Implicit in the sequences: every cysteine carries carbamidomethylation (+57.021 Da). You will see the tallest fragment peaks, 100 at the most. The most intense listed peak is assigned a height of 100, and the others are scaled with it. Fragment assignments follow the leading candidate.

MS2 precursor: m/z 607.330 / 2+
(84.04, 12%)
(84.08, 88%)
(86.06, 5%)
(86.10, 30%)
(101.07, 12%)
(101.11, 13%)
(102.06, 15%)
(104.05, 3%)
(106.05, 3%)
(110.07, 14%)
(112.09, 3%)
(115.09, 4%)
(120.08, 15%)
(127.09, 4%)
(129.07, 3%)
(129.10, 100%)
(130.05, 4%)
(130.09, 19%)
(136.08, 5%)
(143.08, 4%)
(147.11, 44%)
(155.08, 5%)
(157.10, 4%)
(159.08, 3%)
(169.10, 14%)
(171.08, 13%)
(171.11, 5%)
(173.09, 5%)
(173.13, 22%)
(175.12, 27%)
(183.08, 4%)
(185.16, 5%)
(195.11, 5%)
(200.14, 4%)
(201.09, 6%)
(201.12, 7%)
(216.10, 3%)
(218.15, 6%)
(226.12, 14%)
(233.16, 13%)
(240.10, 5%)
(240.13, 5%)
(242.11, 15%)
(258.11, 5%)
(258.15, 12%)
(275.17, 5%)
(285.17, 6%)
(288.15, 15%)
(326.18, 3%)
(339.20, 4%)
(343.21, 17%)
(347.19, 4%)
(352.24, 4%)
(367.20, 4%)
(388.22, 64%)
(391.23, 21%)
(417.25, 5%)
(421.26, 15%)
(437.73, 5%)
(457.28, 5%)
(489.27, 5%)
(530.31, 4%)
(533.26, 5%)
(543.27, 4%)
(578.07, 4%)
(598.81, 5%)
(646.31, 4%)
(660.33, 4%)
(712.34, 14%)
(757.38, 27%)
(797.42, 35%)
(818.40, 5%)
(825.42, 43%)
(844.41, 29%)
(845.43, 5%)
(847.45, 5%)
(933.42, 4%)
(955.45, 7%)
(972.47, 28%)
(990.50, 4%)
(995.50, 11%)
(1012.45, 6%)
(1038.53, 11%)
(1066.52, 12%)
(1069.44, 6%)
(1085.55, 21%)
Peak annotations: y1 +R 175.12; y3 +PA 343.21; y6 +STE 660.33; y7 +P 757.38; y8 +S 844.41; y9 +Q 972.47; y10 +L 1085.55; b4 457.28; y3-NH3 326.18; y9-NH3 955.45; b3-H2O 352.24; a1 101.11; precursor-NH3++ 598.81; E-H2O immonium 84.04; K-NH3 immonium 84.08; L/I immonium 86.10; Q immonium 101.07; E immonium 102.06; R-NH3 immonium 112.09
Match: KLQSPSTEPAR
Confidence in the match: confident
Competing matches: none
Modified residues: none; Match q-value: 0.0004; Measured neutral mass: 1212.645 Da; Order not shown by the fragments: S6-E8, P9-A10

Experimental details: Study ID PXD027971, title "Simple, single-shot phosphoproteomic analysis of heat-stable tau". Species in the dataset: Macaca mulatta and Rattus norvegicus. Experimental condition: material: dorsolateral prefrontal cortex; time: 19.5 years of age; age group: aged, low tau phosphorylation; extract: heat-stable fraction, total lysate (unenriched). The digesting enzyme was trypsin. The spectra were recorded on Q Exactive.